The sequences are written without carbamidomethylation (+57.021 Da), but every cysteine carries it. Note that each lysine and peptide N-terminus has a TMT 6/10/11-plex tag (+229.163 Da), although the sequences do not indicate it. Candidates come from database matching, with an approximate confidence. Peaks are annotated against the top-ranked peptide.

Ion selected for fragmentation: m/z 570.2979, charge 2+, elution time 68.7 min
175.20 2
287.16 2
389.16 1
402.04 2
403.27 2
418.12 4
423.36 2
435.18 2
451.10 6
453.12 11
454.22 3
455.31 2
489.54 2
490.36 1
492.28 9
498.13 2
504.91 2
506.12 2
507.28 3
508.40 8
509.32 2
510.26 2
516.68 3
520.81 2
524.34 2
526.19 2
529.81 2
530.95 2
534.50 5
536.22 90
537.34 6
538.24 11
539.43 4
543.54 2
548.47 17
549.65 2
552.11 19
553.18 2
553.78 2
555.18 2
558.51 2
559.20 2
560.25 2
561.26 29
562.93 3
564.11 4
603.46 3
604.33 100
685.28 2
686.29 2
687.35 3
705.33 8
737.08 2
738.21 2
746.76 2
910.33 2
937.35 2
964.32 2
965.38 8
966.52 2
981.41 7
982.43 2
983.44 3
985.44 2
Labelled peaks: 536.22 y4 | 537.34 y4 13C | 561.26 precursor-18^2+ | 604.33 b4 | 687.35 b5-18 | 705.33 b5 | 965.38 b7 | 966.52 b7 13C
Assignment: GTTDTPYR
ID confidence: 90%
Theoretical neutral mass: 1138.5821 Da; Matched intensity: 56%; From protein: Protein transport protein Sec16B (Sec16b, Q75N33); Protein positions: 726-733; Precursor neutral mass: 1138.581 Da; Order taken from the database: G1-D4, P6-Y7

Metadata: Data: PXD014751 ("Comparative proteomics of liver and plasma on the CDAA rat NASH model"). Sample from Rattus norvegicus. Proteolytic enzyme: trypsin. The spectra come from Orbitrap Fusion Lumos, and fragmentation was by CID. Fragment tolerance: 0.5 m/z.